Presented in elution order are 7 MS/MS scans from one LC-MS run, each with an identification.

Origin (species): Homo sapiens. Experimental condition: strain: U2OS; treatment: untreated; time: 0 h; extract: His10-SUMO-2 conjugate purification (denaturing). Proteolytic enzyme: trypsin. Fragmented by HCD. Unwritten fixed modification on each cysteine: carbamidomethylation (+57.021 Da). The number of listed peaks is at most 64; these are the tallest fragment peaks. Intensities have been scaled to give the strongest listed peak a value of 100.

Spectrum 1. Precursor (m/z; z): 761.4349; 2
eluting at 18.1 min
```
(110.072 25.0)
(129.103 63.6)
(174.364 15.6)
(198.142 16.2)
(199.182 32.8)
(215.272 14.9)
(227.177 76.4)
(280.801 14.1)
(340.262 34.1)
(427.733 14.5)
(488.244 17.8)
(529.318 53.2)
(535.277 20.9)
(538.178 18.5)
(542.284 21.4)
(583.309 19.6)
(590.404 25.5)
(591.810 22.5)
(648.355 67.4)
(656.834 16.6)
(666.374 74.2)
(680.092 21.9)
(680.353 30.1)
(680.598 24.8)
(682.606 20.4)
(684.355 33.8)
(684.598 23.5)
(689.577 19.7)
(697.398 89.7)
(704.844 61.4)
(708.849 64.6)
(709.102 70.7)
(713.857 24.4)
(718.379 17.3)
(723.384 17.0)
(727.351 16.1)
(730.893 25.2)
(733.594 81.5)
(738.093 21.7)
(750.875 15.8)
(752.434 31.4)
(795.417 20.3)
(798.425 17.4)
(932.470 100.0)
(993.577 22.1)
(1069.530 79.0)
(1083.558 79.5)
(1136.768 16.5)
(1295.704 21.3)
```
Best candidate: LILLHHEHPERK
Match probability: 99%
Marked peaks:
y4	529.32
y5	666.37
y6	795.42
y7	932.47
y8	1069.53
y8^2+	535.28
y9^2+	591.81
y10	1295.70
y10^2+	648.36
b2	227.18
b3	340.26
b5	590.40
b8	993.58
y1-18	129.10
y9-17^2+	583.31
a2	199.18
precursor-18^2+	752.43
imm. H	110.07

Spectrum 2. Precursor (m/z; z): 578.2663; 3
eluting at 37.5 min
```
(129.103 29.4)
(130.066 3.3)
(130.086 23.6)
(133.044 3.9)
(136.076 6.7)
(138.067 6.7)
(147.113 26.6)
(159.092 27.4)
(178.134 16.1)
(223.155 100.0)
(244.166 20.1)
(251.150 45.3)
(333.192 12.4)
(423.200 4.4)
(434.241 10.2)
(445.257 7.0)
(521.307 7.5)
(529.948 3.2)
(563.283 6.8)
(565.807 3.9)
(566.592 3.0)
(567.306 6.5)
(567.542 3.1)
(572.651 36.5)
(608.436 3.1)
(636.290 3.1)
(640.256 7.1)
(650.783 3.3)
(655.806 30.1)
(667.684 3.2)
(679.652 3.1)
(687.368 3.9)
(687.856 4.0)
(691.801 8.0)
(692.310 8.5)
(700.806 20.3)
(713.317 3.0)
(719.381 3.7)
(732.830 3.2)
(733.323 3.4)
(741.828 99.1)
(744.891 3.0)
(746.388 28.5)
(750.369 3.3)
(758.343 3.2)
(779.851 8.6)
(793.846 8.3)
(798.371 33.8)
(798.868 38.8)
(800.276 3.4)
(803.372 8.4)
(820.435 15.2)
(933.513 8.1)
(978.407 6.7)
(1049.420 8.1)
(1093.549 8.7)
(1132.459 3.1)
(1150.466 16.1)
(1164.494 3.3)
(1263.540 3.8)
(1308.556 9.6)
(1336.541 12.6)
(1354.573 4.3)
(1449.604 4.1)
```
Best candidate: HIGDGCCLTRETWK
Match probability: 99%
Marked peaks:
y1	147.11
y2	333.19
y3	434.24
y4	563.28
y5	719.38
y6	820.44
y7	933.51
y8	1093.55
y10^2+	655.81
y11^2+	713.32
y12^2+	741.83
y13^2+	798.37
b2	251.15
b4	423.20
b6	640.26
b7	800.28
b12^2+	700.81
b13^2+	793.85
y1-18	129.10
y1-17	130.09
y12-18^2+	732.83
b12-18^2+	691.80
a2	223.16
imm. C(cam)	133.04
imm. W	159.09
y13^2+ isotope	798.87

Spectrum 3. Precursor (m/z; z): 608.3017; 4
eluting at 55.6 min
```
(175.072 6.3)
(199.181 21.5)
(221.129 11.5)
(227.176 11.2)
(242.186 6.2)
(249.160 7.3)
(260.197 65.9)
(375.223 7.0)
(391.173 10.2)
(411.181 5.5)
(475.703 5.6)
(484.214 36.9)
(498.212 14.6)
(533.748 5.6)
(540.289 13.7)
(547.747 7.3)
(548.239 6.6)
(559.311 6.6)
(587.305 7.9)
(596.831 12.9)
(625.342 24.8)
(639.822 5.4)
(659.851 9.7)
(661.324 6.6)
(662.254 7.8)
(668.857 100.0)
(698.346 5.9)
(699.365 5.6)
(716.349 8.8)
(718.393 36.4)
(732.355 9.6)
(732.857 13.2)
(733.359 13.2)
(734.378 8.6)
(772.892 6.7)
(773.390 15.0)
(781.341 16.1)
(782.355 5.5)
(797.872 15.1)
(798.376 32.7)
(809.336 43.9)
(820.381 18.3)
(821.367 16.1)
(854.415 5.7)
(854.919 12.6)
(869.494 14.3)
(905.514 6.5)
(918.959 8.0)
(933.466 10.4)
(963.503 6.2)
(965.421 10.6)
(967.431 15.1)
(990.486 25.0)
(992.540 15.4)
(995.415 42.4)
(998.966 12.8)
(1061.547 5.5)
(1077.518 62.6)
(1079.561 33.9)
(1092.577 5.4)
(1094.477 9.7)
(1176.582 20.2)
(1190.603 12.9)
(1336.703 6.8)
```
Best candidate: SSCGRNFWVSGLSSTTRATDLK
Match probability: 99%
Marked peaks:
y2	260.20
y3	375.22
y8	905.51
y9	992.54
y10	1079.56
y10^2+	540.29
y11^2+	596.83
y12^2+	625.34
y13	1336.70
y13^2+	668.86
y14^2+	718.39
y19^3+	699.37
b2	175.07
b7	809.34
b8	995.42
b8^2+	498.21
b9	1094.48
b9^2+	547.75
y2-18	242.19
y13-18^2+	659.85
y17-17^2+	933.47
a7	781.34

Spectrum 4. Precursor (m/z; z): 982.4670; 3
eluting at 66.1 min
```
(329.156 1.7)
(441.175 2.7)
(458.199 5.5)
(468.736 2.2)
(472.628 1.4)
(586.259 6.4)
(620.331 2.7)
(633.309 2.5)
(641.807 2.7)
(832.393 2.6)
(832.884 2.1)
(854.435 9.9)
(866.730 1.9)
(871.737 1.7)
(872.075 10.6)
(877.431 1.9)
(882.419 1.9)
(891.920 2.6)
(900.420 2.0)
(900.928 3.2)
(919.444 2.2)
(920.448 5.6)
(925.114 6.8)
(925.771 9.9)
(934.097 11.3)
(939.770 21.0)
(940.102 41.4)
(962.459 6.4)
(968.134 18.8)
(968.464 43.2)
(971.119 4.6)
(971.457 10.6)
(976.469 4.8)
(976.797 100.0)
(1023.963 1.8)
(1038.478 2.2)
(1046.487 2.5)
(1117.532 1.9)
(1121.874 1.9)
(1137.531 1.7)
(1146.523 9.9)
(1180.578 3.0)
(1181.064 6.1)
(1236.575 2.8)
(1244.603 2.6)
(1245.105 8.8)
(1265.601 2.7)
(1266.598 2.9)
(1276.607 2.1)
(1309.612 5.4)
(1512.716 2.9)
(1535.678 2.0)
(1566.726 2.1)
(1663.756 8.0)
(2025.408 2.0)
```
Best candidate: (carb)-EREQPPRFAQPGSFEYEYAMRWK
Match probability: 90%
Marked peaks:
y4	620.33
y6	854.44
y8	1146.52
y12	1566.73
y13	1663.76
y13^2+	832.39
y19^2+	1180.58
y20^2+	1244.60
y22^3+	925.11
b2	329.16
b3	458.20
b4	586.26
b7^2+	468.74
b10^2+	641.81
b15^2+	900.42
b17^2+	1046.49
b3-17	441.18
b7-17	919.44
b9-17	1137.53
b10-17	1265.60
b10-17^2+	633.31
b15-17^2+	891.92
precursor-18^3+	976.47
precursor-17^3+	976.80
b15^2+ isotope	900.93
b10-17 isotope	1266.60

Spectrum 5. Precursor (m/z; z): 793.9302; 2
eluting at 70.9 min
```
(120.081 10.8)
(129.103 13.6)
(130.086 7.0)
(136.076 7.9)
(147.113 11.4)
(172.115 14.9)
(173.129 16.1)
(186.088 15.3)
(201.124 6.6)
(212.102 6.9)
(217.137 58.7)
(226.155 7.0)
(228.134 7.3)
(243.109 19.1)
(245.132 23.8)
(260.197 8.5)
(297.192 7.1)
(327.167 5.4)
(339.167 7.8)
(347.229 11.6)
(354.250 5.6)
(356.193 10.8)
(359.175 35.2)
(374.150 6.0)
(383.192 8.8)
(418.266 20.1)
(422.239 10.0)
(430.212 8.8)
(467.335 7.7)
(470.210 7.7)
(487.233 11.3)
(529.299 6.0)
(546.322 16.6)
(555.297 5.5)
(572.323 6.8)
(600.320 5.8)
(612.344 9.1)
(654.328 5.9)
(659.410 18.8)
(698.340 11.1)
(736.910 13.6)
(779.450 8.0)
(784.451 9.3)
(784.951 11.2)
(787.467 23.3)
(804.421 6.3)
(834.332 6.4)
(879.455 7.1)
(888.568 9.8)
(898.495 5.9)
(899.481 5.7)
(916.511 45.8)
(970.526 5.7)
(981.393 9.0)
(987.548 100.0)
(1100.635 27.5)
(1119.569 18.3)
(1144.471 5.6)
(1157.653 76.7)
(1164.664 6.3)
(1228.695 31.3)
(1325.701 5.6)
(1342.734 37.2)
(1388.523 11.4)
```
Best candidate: MINAGLAEQLQASLK
Match probability: 99%
Marked peaks:
y1	147.11
y2	260.20
y3	347.23
y4	418.27
y5	546.32
y6	659.41
y7	787.47
y8	916.51
y9	987.55
y10	1100.64
y11	1157.65
y12	1228.70
y13	1342.73
b2	245.13
b3	359.18
b4	430.21
b5	487.23
b6	600.32
y1-18	129.10
y1-17	130.09
y5-17	529.30
y8-18	898.50
y8-17	899.48
y9-17	970.53
y13-17	1325.70
b5-17	470.21
b7-17	654.33
a2	217.14
a6	572.32
int SL-28	173.13
int NA	186.09
int SL	201.12
int IN	228.13
int NAG	243.11
int INAG	356.19

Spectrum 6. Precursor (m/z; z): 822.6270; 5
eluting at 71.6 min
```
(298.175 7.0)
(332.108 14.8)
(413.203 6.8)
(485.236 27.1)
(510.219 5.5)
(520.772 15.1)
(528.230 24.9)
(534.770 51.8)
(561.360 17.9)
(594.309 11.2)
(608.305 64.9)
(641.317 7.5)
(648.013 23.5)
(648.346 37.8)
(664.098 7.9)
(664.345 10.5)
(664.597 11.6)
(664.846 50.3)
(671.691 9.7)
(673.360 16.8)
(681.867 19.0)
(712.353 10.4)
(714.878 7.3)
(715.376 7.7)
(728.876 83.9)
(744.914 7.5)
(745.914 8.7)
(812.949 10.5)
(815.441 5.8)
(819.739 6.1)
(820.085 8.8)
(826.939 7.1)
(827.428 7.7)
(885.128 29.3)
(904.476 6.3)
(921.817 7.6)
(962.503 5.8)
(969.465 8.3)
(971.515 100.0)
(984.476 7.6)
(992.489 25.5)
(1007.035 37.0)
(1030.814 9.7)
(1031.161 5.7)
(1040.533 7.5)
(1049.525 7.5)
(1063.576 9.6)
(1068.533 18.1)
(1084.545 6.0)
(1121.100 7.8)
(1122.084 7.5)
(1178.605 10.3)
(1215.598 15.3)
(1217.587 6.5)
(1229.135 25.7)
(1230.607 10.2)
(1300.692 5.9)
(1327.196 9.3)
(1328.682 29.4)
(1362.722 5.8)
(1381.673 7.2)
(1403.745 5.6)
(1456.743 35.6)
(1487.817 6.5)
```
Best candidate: AAANHRYANVFLQPVTDDIAPGYHSIVQRPMDLSTIK
Match probability: 90%
Marked peaks:
y5	561.36
y8	904.48
y13	1487.82
y14^2+	812.95
y17^2+	971.52
y17^3+	648.01
y18^2+	1007.04
y18^3+	671.69
y19^2+	1063.58
y20^2+	1121.10
y21^2+	1178.61
y22^2+	1229.14
y24^2+	1327.20
y24^3+	885.13
b9	969.47
b9^2+	485.24
b10	1068.53
b10^2+	534.77
b11	1215.60
b11^2+	608.31
b12	1328.68
b12^2+	664.85
b13	1456.74
b13^2+	728.88
b15^2+	826.94
b18^2+	992.49
b20^2+	1084.55
y17-18^2+	962.50
a10	1040.53
a12	1300.69
int PVT	298.18
int TDD	332.11
int PVTD	413.20
int PVTDD	528.23
int PVTDDI	641.32
y17^3+ isotope	648.35

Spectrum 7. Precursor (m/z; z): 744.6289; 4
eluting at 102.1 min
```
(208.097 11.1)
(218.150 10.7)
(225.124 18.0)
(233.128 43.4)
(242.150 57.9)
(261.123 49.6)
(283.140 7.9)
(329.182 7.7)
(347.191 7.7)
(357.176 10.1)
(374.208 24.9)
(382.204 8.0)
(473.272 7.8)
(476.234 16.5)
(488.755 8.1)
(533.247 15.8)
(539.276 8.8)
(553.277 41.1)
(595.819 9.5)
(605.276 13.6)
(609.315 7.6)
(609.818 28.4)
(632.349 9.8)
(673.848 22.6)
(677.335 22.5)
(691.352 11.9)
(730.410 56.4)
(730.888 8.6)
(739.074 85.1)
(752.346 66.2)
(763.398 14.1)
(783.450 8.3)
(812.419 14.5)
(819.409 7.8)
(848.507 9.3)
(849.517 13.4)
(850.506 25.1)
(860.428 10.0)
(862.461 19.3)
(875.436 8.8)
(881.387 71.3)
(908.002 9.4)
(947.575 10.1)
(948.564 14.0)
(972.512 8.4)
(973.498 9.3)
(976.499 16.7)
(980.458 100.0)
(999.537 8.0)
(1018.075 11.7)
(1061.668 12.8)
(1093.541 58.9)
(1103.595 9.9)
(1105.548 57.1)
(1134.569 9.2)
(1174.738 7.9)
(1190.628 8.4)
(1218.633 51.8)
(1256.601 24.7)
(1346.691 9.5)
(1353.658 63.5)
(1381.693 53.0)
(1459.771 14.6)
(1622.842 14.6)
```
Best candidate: LQPGQVLHMVNELYPYIVEFEEEAK
Match probability: 99%
Marked peaks:
y2	218.15
y3	347.19
y4	476.23
y5	605.28
y6	752.35
y7	881.39
y8	980.46
y9	1093.54
y10	1256.60
y11	1353.66
y11^2+	677.34
b2	242.15
b10	1103.60
b12	1346.69
b12^2+	673.85
b13	1459.77
b14	1622.84
y3-18	329.18
b2-17	225.12
int YP-28	233.13
int YP	261.12
int QPG	283.14
int NEL	357.18
int LYP	374.21
int PGQVLH	632.35